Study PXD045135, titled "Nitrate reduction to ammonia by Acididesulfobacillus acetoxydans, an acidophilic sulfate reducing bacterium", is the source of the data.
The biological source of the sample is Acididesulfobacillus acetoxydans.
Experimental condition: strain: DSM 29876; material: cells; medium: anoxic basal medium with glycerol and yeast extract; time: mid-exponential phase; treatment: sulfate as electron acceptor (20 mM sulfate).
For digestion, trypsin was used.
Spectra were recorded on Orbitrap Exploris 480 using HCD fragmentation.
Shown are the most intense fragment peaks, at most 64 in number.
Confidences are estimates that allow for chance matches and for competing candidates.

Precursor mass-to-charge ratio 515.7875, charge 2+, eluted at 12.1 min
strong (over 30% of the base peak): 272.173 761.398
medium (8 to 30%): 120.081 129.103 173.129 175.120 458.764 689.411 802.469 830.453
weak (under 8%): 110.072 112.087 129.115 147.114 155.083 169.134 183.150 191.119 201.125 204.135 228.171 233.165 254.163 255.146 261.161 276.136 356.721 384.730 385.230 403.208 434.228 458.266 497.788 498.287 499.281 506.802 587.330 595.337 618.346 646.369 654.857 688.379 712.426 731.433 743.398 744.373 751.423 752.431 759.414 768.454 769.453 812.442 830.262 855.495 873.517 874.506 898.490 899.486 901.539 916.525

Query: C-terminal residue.
Arginine, i.e. R.

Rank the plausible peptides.
SIAATAINGGR (confident)

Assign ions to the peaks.
112.087 [Imm-R-NH3] | 129.115 [Imm-R] | 173.129 [a2] | 175.120 [y1] | 201.125 [b2] | 403.208 [y4] | 587.330 [y6] | 688.379 [y7] | 759.414 [y8] | 812.442 [y9-H2O] | 830.453 [y9]
Probable co-eluting peptide: KVALALTEGK [z=2] - 147.114 [y1] | 204.135 [y2] | 228.171 [b2] | 434.228 [y4] | 618.346 [y6] | 731.433 [y7] | 802.469 [y8] | 901.539 [y9]